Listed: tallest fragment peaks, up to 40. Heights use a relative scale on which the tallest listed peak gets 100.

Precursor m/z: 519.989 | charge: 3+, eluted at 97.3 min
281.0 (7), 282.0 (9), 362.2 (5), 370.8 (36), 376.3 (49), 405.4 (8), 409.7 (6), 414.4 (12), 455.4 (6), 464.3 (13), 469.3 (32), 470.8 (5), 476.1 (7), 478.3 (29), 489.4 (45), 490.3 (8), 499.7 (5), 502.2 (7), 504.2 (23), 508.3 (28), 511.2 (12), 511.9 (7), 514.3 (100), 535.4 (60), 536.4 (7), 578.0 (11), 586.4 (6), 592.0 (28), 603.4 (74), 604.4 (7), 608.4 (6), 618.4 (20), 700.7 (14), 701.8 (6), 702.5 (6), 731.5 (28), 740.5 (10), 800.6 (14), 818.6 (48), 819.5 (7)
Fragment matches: 376.3 [y1 +K(tmt)] | 489.4 [y2 +I] | 603.4 [y3 +N] | 740.5 [y4 +H] | 370.8 [y4 2+] | 414.4 [y5 2+ +S] | 470.8 [y6 2+ +L] | 608.4 [y8 2+ +FQ] | 618.4 [b3 +(tmt)-IFQ] | 731.5 [b4 +L] | 818.6 [b5 +S] | 478.3 [b6 2+ +H] | 592.0 [b8 2+ +NI] | 586.4 [y3-NH3] | 405.4 [y5-H2O 2+] | 469.3 [b6-H2O 2+] | 514.3 [precursor-H2O 3+] | 604.4 [y3 isotope] | 819.5 [b5 isotope]
Peptide: (tmt)-IFQLSHNIK(tmt) (99%)
Monoisotopic mass: 1556.9444 Da
Matched intensity: 68%
Bonds covered: 7 of 8
Protein: Ubiquitin carboxyl-terminal hydrolase 37 (USP37, Q86T82)
Species: Homo sapiens
Order taken from the database: F2-Q3

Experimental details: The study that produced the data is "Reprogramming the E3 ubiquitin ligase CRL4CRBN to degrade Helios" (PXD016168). Species of origin: Homo sapiens. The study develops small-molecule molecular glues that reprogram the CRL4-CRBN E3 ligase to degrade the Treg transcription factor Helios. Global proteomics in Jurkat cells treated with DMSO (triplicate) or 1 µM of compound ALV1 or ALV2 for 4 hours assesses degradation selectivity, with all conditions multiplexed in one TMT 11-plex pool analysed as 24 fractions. Conditions of this sample: run type: fraction series; strain: Jurkat; material: cells; health: T-cell acute lymphoblastic leukemia cell line; time: 4 hours; tmt channels: vehicle (DMSO) x3, ALV1 1 µM, ALV2 1 µM; fraction: 16. The peptides result from digestion with trypsin. The spectra come from Orbitrap Fusion Lumos, and fragmentation was by CID. Expect fragment mass errors of up to 0.5 m/z.